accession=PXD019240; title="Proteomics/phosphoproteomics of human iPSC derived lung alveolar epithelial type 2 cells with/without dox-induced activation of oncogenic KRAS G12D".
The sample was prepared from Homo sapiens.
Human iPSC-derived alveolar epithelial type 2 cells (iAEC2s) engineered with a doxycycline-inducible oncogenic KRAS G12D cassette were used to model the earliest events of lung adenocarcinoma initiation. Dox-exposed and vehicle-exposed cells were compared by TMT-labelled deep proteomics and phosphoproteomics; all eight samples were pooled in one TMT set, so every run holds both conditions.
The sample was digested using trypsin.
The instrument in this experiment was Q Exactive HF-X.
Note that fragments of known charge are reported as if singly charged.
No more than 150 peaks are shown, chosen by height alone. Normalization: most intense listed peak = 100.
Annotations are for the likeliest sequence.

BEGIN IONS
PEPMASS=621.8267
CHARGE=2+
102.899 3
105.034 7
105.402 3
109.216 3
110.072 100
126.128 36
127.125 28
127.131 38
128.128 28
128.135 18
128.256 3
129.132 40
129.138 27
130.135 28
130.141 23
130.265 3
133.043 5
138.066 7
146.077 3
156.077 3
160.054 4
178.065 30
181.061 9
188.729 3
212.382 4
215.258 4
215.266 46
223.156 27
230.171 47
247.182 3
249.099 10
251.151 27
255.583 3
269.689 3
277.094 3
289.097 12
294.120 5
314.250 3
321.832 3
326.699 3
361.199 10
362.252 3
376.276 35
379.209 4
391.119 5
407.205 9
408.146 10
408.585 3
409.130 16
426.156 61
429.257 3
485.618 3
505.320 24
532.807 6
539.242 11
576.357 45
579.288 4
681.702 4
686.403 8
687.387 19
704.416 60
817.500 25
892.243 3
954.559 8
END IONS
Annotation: {"376.276": "y1 +K[+229.1629]", "505.320": "y2 +E", "576.357": "y3 +A", "704.416": "y4 +Q", "817.500": "y5 +L", "954.559": "y6 +H", "289.097": "b2 +C[+57.0215]Q", "426.156": "b3 +H", "539.242": "b4 +L", "686.403": "y4-H2O", "687.387": "y4-NH3", "532.807": "y7-H2O 2+", "408.146": "b3-H2O", "409.130": "b3-NH3", "133.043": "a1", "223.156": "int(HL-CO)", "251.151": "int(HL)", "379.209": "int(QHL)", "110.072": "Imm-H", "230.171": "intact tag", "126.128": "reporter", "127.125": "reporter", "127.131": "reporter", "128.128": "reporter", "128.135": "reporter", "129.132": "reporter", "129.138": "reporter", "130.135": "reporter", "130.141": "reporter"}
Sequence: C[+57.0215]QHLQAEK[+229.1629] 0.99
PTMs: carbamidomethylation on C1 and a TMT 6/10/11-plex tag on K8
Calculated monoisotopic mass: 1241.6389 Da
Bonds covered: 6 of 7
Protein match: Myosin-9 (MYH9, P35579)
Precursor neutral mass: 1241.639 Da